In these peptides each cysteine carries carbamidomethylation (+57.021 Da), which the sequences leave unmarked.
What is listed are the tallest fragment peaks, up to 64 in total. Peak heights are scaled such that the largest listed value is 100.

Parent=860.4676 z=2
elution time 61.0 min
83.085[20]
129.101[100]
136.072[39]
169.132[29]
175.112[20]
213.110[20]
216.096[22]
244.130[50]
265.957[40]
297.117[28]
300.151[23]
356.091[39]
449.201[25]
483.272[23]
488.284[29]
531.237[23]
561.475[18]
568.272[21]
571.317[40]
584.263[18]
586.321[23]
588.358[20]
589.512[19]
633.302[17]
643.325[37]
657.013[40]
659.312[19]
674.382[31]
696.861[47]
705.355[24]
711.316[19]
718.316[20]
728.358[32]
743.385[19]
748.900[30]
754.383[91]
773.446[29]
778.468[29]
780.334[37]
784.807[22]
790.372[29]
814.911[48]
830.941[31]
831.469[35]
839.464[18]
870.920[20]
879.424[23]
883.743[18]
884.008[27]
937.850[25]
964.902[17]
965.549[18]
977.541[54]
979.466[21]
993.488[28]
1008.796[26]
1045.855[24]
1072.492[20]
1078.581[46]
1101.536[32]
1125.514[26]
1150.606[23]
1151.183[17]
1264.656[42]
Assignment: VLDKDATGFVSVAELR (very strong)
Chemical formula: C76H126N20O25 | Precursor error: +0.2 ppm | Backbone bonds with an ion: 8 of 15
Fragment matches:
488.284  y4
571.317  b5
674.382  y6
743.385  b7
754.383  y14(2+)
773.446  y7
977.541  y9
1078.581  y10
1264.656  y12

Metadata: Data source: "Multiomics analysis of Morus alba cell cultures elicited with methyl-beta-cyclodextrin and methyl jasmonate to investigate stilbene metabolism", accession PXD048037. The sample comes from Morus alba. Conditions of this sample: material: suspension culture cells; extract: total protein, phenol extraction, tryptic digest. The proteins underwent trypsin digestion. Tandem mass spectra were obtained on 6550 iFunnel Q-TOF LC/MS by means of CID fragmentation.